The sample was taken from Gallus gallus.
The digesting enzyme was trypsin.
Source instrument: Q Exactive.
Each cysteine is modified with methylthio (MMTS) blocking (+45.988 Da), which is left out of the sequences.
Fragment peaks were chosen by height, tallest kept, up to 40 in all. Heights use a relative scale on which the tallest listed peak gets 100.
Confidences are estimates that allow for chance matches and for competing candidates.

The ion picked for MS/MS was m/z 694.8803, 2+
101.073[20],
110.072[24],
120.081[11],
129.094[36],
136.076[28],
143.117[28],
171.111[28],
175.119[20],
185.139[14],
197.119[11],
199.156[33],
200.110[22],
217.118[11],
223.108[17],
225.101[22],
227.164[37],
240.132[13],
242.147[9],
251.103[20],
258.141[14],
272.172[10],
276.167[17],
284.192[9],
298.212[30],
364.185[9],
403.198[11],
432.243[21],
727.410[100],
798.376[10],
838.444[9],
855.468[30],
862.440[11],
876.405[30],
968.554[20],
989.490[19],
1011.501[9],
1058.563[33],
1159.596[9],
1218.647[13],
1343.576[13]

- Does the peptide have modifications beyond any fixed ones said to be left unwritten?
  No, nothing to report.

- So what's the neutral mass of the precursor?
  That works out to 1387.746 Da: (m/z − 1.00728) × 2.

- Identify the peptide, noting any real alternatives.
  AVSYLQPSGLTPR [near certain, 99%]

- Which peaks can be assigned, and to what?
  175.119: y1, 272.172: y2, 727.410: y7, 855.468: y8, 968.554: y9, 1218.647: y11, 171.111: b2, 838.444: y8-NH3, 240.132: b3-H2O, 403.198: b4-H2O, 143.117: a2, 364.185: int(SYL), 136.076: immonium Y

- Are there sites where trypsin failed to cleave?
  No.

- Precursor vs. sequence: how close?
  Error in ppm: +0.1 (calculated m/z 694.8803).

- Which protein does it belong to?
  Protein-glutamine gamma-glutamyltransferase 4 (RCJMB04_12c19, Q5ZK99), residues 453 to 465 (not unique: other genes encoding it, 1).